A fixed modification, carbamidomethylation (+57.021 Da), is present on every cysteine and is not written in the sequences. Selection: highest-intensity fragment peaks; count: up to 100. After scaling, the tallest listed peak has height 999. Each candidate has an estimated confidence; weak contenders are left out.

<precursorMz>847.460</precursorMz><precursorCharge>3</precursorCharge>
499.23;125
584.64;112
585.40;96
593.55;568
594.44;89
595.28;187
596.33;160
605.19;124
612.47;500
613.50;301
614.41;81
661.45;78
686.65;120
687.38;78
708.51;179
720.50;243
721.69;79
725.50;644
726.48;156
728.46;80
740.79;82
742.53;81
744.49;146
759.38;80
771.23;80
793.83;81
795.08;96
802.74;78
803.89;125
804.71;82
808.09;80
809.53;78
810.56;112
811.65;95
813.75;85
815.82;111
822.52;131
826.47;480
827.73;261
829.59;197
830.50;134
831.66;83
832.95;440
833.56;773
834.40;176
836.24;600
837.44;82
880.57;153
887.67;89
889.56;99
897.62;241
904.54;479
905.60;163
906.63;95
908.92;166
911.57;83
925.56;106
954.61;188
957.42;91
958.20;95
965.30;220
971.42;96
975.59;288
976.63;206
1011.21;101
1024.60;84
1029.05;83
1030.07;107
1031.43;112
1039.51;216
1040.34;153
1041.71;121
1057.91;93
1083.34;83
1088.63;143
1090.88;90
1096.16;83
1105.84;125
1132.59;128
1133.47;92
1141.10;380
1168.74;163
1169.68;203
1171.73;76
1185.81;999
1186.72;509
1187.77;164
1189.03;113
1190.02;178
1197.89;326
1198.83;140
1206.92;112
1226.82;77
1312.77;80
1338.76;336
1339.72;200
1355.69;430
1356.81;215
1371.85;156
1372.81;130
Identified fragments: 720.50: y6, 833.56: y7 +L, 904.54: y8 +A, 975.59: y9 +A, 1088.63: y10 +L, 1185.81: y11 +P, 593.55: y11 2+, 1371.85: y13 +GE, 686.65: y13 2+, 822.52: y16 2+ +GSQ, 965.30: y19 2+ +ITA, 499.23: b4, 612.47: b5 +I, 725.50: b6 +I, 826.47: b7 +T, 897.62: b8 +A, 954.61: b9 +G, 1041.71: b10 +S, 1169.68: b11 +Q, 1226.82: b12 +G, 1355.69: b13 +E, 1141.10: b22 2+, 1197.89: b23 2+ +N, 1168.74: y11-NH3, 708.51: b6-NH3, 809.53: b7-NH3, 880.57: b8-NH3, 1024.60: b10-NH3, 721.69: y6 13C, 726.48: b6 13C, 834.40: y7 13C, 905.60: y8 13C, 976.63: y9 13C, 1186.72: y11 13C, 1356.81: b13 13C, 1372.81: y13 13C
Rank 1: [Carbamyl]-REVAIITAGSQGEPLAALTRMANK - favoured
Observed mass: 2539.358 Da

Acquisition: In terms of species, the sample is from Bacillus subtilis subsp. subtilis str. 168. Sample conditions: strain: 168 trp+; material: cells; extract: Lys-C digest; method: LTQ Orbitrap Elite, CID. The peptide ions were fragmented by CID. Fragment tolerance: 0.5 m/z.